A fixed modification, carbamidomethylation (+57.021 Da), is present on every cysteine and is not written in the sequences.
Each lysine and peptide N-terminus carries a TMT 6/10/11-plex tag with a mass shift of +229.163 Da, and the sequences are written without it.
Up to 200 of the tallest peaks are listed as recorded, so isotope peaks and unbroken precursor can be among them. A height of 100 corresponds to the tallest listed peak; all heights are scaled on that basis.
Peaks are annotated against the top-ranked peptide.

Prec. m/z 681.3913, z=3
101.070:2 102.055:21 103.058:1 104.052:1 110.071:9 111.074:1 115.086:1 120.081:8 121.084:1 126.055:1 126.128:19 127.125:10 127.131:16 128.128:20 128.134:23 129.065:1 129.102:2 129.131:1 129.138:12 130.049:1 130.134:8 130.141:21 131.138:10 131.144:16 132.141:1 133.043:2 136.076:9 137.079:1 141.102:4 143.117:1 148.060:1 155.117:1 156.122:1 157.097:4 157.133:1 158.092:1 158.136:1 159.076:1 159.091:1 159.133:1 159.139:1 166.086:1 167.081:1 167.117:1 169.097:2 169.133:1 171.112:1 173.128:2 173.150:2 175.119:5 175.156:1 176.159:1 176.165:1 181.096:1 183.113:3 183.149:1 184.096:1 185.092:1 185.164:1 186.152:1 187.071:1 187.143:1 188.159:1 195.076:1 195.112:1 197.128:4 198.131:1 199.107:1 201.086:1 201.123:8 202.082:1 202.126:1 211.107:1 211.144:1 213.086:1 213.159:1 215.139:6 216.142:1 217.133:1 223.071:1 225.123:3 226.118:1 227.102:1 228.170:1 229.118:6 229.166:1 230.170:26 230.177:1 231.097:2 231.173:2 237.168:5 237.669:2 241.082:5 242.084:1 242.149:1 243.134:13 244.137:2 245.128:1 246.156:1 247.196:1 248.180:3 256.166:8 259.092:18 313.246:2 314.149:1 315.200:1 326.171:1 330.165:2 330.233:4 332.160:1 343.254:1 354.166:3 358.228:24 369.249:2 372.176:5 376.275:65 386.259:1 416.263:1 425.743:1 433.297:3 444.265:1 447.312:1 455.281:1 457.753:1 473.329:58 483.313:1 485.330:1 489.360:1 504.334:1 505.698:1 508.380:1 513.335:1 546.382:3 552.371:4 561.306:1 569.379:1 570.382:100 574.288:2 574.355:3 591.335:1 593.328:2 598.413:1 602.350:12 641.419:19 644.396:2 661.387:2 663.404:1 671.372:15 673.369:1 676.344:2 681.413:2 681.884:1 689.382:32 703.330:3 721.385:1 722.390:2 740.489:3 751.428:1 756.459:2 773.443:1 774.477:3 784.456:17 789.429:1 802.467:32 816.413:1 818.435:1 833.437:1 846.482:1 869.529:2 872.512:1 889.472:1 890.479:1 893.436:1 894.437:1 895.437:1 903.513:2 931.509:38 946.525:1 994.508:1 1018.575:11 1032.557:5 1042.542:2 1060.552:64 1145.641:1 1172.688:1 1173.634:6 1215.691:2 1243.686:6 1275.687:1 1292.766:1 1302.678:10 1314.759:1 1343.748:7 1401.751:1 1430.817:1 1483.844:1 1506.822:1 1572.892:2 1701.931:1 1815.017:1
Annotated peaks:
y1 +K	376.275
y2 +P	473.329
y2 2+	237.168
y3 +P	570.382
y4 +A	641.419
y5 +V	740.489
y6 +E	869.529
b1 +Q	358.228
b2 +P	455.281
b3 +F	602.350
b4 +S	689.382
b5 +I	802.467
b6 +E	931.509
b7 +E	1060.552
b8 +I	1173.634
b9 +E	1302.678
b10 +V	1401.751
y3-H2O	552.371
b4-H2O	671.372
b5-H2O	784.456
b7-H2O	1042.542
a1	330.233
a3	574.355
a4	661.387
a6	903.513
a7	1032.557
a8	1145.641
int AP-CO	141.102
int VA-CO	143.117
int PP-CO	167.117
int AP	169.097
int VA	171.112
int SI-CO	173.128
int SI-H2O	183.113
int PP	195.112
int SI	201.123
int EV-H2O	211.107
int IE-CO	215.139
int PF-CO	217.133
int IE-H2O	225.123
int EV	229.118
int EE-CO	231.097
int EE-H2O	241.082
int IE	243.134
int PF	245.128
int EE	259.092
int PFS-H2O	314.149
int SIE	330.165
int PFS	332.160
int IEE-H2O	354.166
int IEE	372.176
int PFSIE	574.288
int PFSIEE	703.330
imm(Q)	101.070
imm(E)	102.055
imm(F)	120.081
cleaved tag	230.170
reporter	126.128
reporter	127.125
reporter	127.131
reporter	128.128
reporter	128.134
reporter	129.131
reporter	129.138
reporter	130.134
reporter	130.141
reporter	131.138
reporter	131.144
imm(E) M+1	103.058
imm(F) M+1	121.084
reporter M+1	132.141
int SI M+1	202.126
int IE-CO M+1	216.142
cleaved tag M+1	231.173
y2 2+ M+1	237.669
int EE-H2O M+1	242.084
int IE M+1	244.137
Call: QPFSIEEIEVAPPK
Estimated confidence: 0.99
Modified residues: only the fixed ones | Calculated monoisotopic mass: 2041.1501 Da | Matched intensity: 83% | Protein match: All-trans-retinol dehydrogenase [NAD(+)] ADH7 (ADH7, P40394) | Neutral mass: 2041.152 Da | Order not shown by the fragments: none

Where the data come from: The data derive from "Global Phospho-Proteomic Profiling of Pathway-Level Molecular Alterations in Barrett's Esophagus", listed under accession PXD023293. Species: Homo sapiens. Experimental condition: material: esophageal biopsy; multiplexed: Barrett's esophagus, paired adjacent normal and non-Barrett's control biopsies. For digestion, trypsin was used. The measurements were made on Q Exactive HF-X. The software merged each recognised isotope cluster into one peak at charge 1.